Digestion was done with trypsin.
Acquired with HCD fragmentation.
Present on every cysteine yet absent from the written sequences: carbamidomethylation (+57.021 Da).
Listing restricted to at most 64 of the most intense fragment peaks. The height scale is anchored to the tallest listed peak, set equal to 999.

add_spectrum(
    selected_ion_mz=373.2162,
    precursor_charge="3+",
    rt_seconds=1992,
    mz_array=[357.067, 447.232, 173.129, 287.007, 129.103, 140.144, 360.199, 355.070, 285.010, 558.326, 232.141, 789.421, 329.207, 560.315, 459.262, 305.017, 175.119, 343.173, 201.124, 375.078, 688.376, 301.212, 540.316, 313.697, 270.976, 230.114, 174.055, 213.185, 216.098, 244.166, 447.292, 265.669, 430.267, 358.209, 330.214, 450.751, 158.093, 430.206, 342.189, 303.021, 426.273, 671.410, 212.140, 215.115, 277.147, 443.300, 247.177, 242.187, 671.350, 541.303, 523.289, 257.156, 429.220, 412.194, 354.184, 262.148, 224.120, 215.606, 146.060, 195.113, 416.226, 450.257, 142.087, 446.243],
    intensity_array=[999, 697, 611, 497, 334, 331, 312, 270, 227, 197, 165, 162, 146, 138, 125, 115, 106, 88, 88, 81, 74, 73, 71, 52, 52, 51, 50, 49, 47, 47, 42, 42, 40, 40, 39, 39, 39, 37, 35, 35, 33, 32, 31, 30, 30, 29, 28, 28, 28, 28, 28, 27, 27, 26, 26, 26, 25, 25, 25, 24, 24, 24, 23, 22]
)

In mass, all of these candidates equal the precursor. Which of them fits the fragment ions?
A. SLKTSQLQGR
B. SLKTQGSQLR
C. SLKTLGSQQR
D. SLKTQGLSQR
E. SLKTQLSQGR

SLKTQLSQGR, choice E. b and y ions that find a matching peak: 8 for A, 8 for B, 6 for C, 8 for D and 13 for E.

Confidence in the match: 99%
Peak assignments: y1-NH3+ = 158.093, a2+ = 173.129, y1+ = 175.119, b2+ = 201.124, y2-NH3+ = 215.115, y4-NH3++ = 215.606, internal-SQ = 216.098, y4++ = 224.120, internal-TQ = 230.114, y2+ = 232.141, internal-LK = 242.187, y3-H2O+ = 342.189, y3-NH3+ = 343.173, internal-KTQ = 358.209, y3+ = 360.199, y4-H2O+ = 429.220, y4-NH3+ = 430.206, b4+ = 430.267, y4+ = 447.232, y8-H2O++ = 450.257, y8-NH3++ = 450.751, y8++ = 459.262, b5-H2O+ = 540.316, b5-NH3+ = 541.303, b5+ = 558.326, y5+ = 560.315, y6-NH3+ = 671.350, b6+ = 671.410, y6+ = 688.376, y7+ = 789.421